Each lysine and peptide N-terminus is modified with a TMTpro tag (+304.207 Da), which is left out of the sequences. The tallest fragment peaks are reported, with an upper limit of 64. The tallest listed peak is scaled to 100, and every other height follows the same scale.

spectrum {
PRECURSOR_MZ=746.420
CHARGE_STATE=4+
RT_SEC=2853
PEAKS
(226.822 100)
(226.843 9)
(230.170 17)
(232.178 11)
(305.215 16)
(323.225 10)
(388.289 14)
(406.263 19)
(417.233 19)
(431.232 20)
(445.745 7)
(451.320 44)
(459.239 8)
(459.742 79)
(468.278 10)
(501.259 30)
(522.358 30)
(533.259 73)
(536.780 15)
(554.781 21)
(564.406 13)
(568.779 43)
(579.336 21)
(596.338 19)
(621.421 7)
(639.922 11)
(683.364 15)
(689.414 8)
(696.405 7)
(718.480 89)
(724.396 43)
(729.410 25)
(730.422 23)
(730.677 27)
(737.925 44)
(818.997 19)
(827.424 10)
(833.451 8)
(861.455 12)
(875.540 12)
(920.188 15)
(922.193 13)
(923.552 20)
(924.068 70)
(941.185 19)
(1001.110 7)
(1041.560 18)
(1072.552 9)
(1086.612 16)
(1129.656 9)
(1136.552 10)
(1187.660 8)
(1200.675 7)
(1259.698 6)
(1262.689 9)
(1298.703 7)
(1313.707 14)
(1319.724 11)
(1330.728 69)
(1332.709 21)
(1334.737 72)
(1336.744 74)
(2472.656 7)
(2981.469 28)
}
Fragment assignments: {"y1": 451.320, "y2": 522.358, "y3": 621.421, "y4": 718.480, "y6^2": 639.922, "y9^2": 818.997, "y10^2": 875.540, "y11^2": 924.068, "b1": 468.278, "b2": 596.338, "b3": 724.396, "b4": 861.455, "b4^2": 431.232, "b5^2": 459.742, "b6^2": 533.259, "b7": 1136.552, "b7^2": 568.779, "b7-CH4SO": 1072.552, "a3": 696.405, "parent-CH4SO^4": 730.422, "whole tag": 305.215, "parent-CH4SO^4 M+1": 730.677}
Best match: YQQHGM[Oxidation]APLTQEQKPVAK
ID confidence: 99%
Calculated monoisotopic mass: 2981.6578 Da | Measured neutral mass: 2981.651 Da

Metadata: Peptides were produced with trypsin as the protease. Recorded on Orbitrap Fusion Lumos.